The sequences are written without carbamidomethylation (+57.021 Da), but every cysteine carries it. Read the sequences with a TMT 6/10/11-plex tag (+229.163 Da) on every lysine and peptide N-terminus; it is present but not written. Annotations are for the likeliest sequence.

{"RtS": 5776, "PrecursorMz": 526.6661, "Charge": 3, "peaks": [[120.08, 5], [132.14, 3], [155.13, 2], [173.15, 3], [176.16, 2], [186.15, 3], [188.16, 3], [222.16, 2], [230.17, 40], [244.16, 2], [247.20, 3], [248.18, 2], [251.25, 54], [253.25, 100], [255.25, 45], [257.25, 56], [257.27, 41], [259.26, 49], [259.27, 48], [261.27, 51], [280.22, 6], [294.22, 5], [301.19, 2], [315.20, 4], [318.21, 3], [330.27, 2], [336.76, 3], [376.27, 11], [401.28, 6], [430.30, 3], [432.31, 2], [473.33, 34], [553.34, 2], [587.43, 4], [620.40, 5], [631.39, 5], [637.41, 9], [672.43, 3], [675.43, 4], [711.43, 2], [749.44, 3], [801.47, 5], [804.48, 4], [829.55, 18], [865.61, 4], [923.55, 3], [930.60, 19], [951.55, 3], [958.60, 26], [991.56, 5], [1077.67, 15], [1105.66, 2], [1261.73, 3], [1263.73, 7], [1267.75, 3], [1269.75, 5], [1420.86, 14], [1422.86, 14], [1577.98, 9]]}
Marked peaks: 376.27 (y1 +K) | 473.33 (y2 +P) | 620.40 (y3 +F) | 749.44 (y4 +E) | 991.56 (y6 +LE) | 587.43 (b1 +K) | 294.22 (b1²⁺) | 829.55 (b3 +LE) | 958.60 (b4 +E) | 1105.66 (b5 +F) | 553.34 (b5²⁺) | 930.60 (a4) | 1077.67 (a5) | 1577.98 (parent) | 120.08 (imm(F)) | 230.17 (cleaved tag)
Sequence: KLEEFPK (confidence 98%)
Chemical formula: C66[13C]12H127N12[15N]3O18 | Calculated mass: 1576.9797 Da | Precursor mass error: -2.1 ppm | Intensity explained: 26% | Bond coverage: 5 of 6 | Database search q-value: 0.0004 | Order not shown by the fragments: L2-E3

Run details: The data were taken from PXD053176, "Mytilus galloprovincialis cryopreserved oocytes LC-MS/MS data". The sample was sourced from Mytilus galloprovincialis. Protein cleavage by trypsin. For these measurements the instrument was LTQ Orbitrap Elite.